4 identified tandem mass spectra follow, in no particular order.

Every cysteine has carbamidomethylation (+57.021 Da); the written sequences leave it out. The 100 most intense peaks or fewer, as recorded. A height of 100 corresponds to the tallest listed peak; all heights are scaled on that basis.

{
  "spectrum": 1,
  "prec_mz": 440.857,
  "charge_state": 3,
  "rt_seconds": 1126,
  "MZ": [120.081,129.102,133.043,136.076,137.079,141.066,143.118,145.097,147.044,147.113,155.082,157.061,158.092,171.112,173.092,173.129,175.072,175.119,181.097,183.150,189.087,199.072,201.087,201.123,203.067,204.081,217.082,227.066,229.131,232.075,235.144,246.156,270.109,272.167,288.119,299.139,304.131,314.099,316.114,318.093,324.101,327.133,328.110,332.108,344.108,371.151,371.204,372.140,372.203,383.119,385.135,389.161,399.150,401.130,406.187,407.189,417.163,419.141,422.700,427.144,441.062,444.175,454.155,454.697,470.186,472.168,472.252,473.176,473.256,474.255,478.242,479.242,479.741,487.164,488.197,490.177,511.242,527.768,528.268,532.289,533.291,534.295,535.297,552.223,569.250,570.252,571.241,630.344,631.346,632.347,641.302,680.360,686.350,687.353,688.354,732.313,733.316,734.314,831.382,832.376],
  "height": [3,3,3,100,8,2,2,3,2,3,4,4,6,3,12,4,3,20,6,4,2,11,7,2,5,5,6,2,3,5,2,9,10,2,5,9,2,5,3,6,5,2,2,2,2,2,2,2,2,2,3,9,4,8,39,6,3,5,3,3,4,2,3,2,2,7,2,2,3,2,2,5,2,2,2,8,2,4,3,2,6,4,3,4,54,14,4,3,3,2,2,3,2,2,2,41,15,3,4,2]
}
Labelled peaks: 175.119 (y1 +R) | 246.156 (y2 +A) | 406.187 (y3 +C) | 569.250 (y4 +Y) | 732.313 (y5 +Y) | 831.382 (y6 +V) | 203.067 (b2 +SD) | 318.093 (b3 +D) | 419.141 (b4 +T) | 490.177 (b5 +A) | 158.092 (y1-NH3) | 229.131 (y2-NH3) | 389.161 (y3-NH3) | 552.223 (y4-NH3) | 401.130 (b4-H2O) | 472.168 (b5-H2O) | 571.241 (b6-H2O) | 175.072 (a2) | 143.118 (int AV-CO) | 145.097 (int TA-CO) | 155.082 (int TA-H2O) | 171.112 (int AV) | 173.092 (int TA) | 189.087 (int DT-CO) | 199.072 (int DT-H2O) | 204.081 (int CA-CO) | 217.082 (int DT) | 232.075 (int CA) | 270.109 (int DTA-H2O) | 288.119 (int DTA) | 299.139 (int YY-CO) | 314.099 (int DDT-H2O) | 324.101 (int YC) | 327.133 (int YY) | 332.108 (int DDT) | 487.164 (int YYC) | 133.043 (Imm-C(cam)) | 136.076 (Imm-Y) | 137.079 (Imm-Y M+1) | 407.189 (y3 M+1) | 473.176 (b5-H2O M+1) | 570.252 (y4 M+1) | 733.316 (y5 M+1) | 734.314 (y5 M+2)
Proposed peptide: SDDTAVYYCAR, almost certain
Modifications: only the fixed ones

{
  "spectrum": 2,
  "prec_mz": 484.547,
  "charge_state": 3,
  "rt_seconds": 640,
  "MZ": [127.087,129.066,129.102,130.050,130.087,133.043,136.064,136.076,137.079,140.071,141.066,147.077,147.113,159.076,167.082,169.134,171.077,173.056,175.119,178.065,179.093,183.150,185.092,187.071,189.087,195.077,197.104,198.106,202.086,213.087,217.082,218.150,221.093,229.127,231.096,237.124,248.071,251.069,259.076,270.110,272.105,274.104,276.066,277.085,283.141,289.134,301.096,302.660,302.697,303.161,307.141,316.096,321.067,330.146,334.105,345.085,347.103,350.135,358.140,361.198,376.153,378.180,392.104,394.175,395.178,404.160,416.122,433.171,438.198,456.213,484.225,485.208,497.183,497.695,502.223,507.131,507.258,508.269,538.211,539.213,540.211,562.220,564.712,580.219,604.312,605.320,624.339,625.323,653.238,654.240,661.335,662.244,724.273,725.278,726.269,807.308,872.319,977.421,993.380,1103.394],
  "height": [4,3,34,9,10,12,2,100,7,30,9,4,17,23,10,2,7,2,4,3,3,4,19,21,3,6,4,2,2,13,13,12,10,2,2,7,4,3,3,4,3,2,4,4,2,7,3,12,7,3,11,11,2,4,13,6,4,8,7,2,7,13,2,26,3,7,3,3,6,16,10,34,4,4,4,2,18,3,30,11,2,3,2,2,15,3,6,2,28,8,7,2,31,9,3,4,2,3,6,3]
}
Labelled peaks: 147.113 (y1 +K) | 307.141 (y2 +C) | 394.175 (y3 +S) | 507.258 (y4 +L) | 604.312 (y5 +P) | 302.660 (y5++) | 661.335 (y6 +G) | 977.421 (y10) | 187.071 (b2 +DA) | 347.103 (b3 +C) | 129.102 (y1-H2O) | 130.087 (y1-NH3) | 289.134 (y2-H2O) | 159.076 (a2) | 133.043 (Imm-C(cam)) | 303.161 (y5++ M+1) | 395.178 (y3 M+1) | 605.320 (y5 M+1)
Proposed peptide: DACKGDSGGPLSCK, almost certain
Modifications: only the fixed ones | Species: Homo sapiens
Another precursor seems to contribute: ETYGEM(ox)ADCCAK [z=3] - 218.150 (y2) | 231.096 (b2) | 378.180 (y3) | 538.211 (y4) | 653.238 (y5) | 724.273 (y6)

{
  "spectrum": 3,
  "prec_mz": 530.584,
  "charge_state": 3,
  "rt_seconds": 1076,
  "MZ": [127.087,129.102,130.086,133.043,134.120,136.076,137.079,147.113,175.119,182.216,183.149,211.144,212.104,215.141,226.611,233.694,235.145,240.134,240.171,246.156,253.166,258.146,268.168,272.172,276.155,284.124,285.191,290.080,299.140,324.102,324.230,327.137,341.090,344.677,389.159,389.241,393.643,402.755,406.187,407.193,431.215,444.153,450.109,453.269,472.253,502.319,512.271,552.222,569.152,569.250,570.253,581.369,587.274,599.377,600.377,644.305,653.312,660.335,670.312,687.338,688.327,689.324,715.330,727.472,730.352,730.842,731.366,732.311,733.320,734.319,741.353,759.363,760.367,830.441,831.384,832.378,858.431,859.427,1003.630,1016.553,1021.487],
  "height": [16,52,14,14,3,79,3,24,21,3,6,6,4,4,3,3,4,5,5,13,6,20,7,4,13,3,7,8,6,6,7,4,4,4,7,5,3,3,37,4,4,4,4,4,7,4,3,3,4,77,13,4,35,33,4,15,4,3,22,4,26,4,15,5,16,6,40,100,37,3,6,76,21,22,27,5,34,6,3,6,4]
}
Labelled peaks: 175.119 (y1 +R) | 246.156 (y2 +A) | 406.187 (y3 +C) | 569.250 (y4 +Y) | 732.311 (y5 +Y) | 831.384 (y6 +V) | 472.253 (b4) | 587.274 (b5 +D) | 688.327 (b6 +T) | 759.363 (b7 +A) | 858.431 (b8 +V) | 1021.487 (b9 +Y) | 389.159 (y3-NH3) | 552.222 (y4-NH3) | 253.166 (b2-NH3) | 127.087 (b2-NH3++) | 670.312 (b6-H2O) | 741.353 (b7-H2O) | 660.335 (a6) | 731.366 (a7) | 830.441 (a8) | 299.140 (int YY-CO) | 324.102 (int YC) | 327.137 (int YY) | 133.043 (Imm-C(cam)) | 136.076 (Imm-Y) | 137.079 (Imm-Y M+1) | 407.193 (y3 M+1) | 570.253 (y4 M+1) | 733.320 (y5 M+1) | 734.319 (y5 M+2) | 760.367 (b7 M+1) | 859.427 (b8 M+1)
Proposed peptide: LRSDDTAVYYCAR, almost certain
Modifications: only the fixed ones

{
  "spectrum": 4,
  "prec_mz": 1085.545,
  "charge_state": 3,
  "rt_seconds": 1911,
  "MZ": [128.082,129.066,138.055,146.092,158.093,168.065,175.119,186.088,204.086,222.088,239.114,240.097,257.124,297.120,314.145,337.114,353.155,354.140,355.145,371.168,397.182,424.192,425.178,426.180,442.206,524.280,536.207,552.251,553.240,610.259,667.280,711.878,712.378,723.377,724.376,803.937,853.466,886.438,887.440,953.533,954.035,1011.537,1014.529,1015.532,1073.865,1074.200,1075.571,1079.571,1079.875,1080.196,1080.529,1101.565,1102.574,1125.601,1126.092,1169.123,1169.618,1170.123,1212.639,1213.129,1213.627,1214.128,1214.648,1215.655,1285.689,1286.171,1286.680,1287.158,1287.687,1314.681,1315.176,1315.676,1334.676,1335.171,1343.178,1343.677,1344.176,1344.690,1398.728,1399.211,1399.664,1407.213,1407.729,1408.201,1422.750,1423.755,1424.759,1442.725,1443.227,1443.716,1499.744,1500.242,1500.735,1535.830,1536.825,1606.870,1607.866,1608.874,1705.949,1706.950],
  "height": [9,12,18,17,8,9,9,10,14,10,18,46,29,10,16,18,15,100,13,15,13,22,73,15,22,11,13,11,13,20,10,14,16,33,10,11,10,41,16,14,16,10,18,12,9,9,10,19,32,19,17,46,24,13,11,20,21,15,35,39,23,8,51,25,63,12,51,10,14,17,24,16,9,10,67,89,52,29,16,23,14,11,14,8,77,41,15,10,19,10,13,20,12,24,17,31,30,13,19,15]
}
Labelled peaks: 175.119 (y1 +R) | 524.280 (y4 +TFT) | 723.377 (y7 +GAA) | 886.438 (y8 +Y) | 1014.529 (y9 +K) | 1101.565 (y10 +S) | 1214.648 (y11 +L) | 1285.689 (y12 +A) | 1422.750 (y13 +H) | 711.878 (y13++) | 1535.830 (y14 +L) | 1606.870 (y15 +A) | 803.937 (y15++) | 1705.949 (y16 +V) | 853.466 (y16++) | 953.533 (y18++ +TV) | 1125.601 (y21++ +TQD) | 1169.123 (y22++ +S) | 1212.639 (y23++ +S) | 1286.171 (y24++ +F) | 1314.681 (y25++ +G) | 1343.178 (y26++ +G) | 1407.213 (y27++ +Q) | 1442.725 (y28++ +A) | 1499.744 (y29++ +N) | 257.124 (b2 +QQ) | 371.168 (b3 +N) | 442.206 (b4 +A) | 158.093 (y1-NH3) | 1334.676 (y26-NH3++) | 1398.728 (y27-NH3++) | 239.114 (b2-H2O) | 240.097 (b2-NH3) | 353.155 (b3-H2O) | 354.140 (b3-NH3) | 424.192 (b4-H2O) | 425.178 (b4-NH3) | 552.251 (b5-H2O) | 553.240 (b5-NH3) | 610.259 (b6-NH3) | 667.280 (b7-NH3) | 1079.875 (p-NH3+++) | 129.066 (int GA) | 186.088 (int NA) | 314.145 (int QNA) | 355.145 (b3-NH3 M+1) | 426.180 (b4-NH3 M+1) | 712.378 (y13++ M+1) | 724.376 (y7 M+1) | 887.440 (y8 M+1) | 954.035 (y18++ M+1) | 1015.532 (y9 M+1) | 1102.574 (y10 M+1) | 1169.618 (y22++ M+1) | 1170.123 (y22++ M+2) | 1215.655 (y11 M+1) | 1315.176 (y25++ M+1) | 1315.676 (y25++ M+2) | 1335.171 (y26-NH3++ M+1) | 1343.677 (y26++ M+1) | 1344.176 (y26++ M+2) | 1423.755 (y13 M+1) | 1424.759 (y13 M+2) | 1443.227 (y28++ M+1) | 1500.242 (y29++ M+1) | 1500.735 (y29++ M+2) | 1536.825 (y14 M+1) | 1607.866 (y15 M+1) | 1608.874 (y15 M+2) | 1706.950 (y16 M+1)
Proposed peptide: QQNAQGGFSSTQDTVVALHALSKYGAATFTR, almost certain
Modifications: none | Species: Homo sapiens

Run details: The sample originates from Homo sapiens. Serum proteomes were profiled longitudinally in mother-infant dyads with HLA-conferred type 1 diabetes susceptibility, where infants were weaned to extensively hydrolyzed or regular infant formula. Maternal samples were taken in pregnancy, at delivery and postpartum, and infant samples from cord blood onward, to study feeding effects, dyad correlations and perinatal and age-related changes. The digestion used trypsin. The mass spectrometer used was Q Exactive HF, with HCD as the fragmentation method.